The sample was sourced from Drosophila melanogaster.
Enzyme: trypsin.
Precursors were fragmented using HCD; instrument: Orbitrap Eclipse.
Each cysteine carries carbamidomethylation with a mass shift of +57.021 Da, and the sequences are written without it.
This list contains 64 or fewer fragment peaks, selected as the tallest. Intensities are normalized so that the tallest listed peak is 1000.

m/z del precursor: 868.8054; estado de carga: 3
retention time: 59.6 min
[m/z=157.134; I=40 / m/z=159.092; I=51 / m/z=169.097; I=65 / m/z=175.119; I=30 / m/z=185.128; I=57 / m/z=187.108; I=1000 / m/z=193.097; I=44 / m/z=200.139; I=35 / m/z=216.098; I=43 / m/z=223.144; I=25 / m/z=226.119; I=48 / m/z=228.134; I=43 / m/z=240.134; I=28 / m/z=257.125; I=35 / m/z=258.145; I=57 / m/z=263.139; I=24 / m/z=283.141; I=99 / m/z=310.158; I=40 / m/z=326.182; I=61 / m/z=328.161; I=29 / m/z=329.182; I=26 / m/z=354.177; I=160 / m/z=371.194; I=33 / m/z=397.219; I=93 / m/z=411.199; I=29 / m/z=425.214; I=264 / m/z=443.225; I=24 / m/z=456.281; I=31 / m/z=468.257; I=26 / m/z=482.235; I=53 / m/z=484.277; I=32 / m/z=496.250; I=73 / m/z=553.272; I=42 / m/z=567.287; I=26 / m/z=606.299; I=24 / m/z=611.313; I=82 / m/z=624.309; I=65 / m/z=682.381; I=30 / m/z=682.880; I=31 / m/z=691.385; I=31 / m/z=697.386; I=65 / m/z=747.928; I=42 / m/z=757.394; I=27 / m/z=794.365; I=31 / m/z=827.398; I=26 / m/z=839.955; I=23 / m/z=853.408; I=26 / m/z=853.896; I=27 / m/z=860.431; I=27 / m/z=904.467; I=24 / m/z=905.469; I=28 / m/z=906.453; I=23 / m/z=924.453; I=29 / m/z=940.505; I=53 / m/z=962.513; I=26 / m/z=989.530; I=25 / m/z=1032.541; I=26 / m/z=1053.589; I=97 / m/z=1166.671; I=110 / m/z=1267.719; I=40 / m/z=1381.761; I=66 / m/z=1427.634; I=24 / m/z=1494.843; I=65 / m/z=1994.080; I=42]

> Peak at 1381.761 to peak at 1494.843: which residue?
The observed gap, 113.082, agrees with the residue mass of leucine or isoleucine (L/I), 113.084.

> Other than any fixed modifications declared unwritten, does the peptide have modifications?
Nope.

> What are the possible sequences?
ALEGINVKDLITNIGSGVGAAPAGGAAPA 0.99

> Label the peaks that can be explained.
a2: 157.134
y2-H2O: 169.097
b2: 185.128
y2: 187.108
int IN-CO: 200.139
int TN: 216.098
int PAG: 226.119
int IN: 228.134
y3-H2O: 240.134
int AGGA: 257.125
y3: 258.145
int PAGG: 283.141
y4: 329.182
int PAGGA: 354.177
b4: 371.194
int PAGGAA: 425.214
y6: 443.225
a5: 456.281
b5: 484.277
y8: 611.313
b13-H2O^2+: 682.381
b13-NH3^2+: 682.880
b13^2+: 691.385
b7: 697.386
b14^2+: 747.928
b17-NH3^2+: 839.955
b9: 940.505
b10: 1053.589
b11: 1166.671
b12: 1267.719
b13: 1381.761
b14: 1494.843
b21: 1994.080

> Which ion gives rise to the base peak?
m/z 187.108 corresponds to y2, i.e. the last 2 residues (PA), charge 1+.